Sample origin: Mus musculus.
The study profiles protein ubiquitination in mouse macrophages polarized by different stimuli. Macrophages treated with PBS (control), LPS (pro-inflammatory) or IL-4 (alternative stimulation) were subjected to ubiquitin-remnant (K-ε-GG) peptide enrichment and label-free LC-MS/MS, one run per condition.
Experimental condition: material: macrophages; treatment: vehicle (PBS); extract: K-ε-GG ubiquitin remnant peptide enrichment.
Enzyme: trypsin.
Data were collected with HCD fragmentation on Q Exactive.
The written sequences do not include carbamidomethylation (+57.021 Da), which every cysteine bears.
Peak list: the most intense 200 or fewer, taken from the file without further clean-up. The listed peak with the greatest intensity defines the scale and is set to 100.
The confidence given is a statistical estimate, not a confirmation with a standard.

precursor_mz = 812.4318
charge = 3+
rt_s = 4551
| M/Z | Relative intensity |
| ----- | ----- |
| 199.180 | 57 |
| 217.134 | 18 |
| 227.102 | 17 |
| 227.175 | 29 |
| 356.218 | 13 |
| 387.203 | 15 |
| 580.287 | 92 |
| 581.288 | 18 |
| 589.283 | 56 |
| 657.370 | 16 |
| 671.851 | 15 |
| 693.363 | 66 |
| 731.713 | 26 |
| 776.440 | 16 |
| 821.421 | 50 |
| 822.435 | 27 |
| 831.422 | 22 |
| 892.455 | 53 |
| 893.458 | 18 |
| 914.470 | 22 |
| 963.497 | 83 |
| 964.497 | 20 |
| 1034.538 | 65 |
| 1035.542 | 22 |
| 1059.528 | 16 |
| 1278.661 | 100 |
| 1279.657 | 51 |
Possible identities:
1. LLEFNQGK[GG]LPFAAAQIGNSFR (prob. 0.90)
Molecular formula: C111H171N31O31 | Theoretical neutral mass: 2434.2757 Da | Intensity explained: 75% | Backbone bonds with an ion: 9 of 20 | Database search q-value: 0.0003 | From protein: Glycine--tRNA ligase (Gars1, Q9CZD3) | Residues: 301-321 | Taxon: Mus musculus
Fragment assignments: 580.287 y5, 693.363 y6, 821.421 y7, 892.455 y8, 963.497 y9, 1034.538 y10, 1278.661 y12, 227.175 b2, 356.218 b3, 199.180 a2, 387.203 int(PFAA), 581.288 y5 isotope, 893.458 y8 isotope, 964.497 y9 isotope, 1035.542 y10 isotope, 1279.657 y12 isotope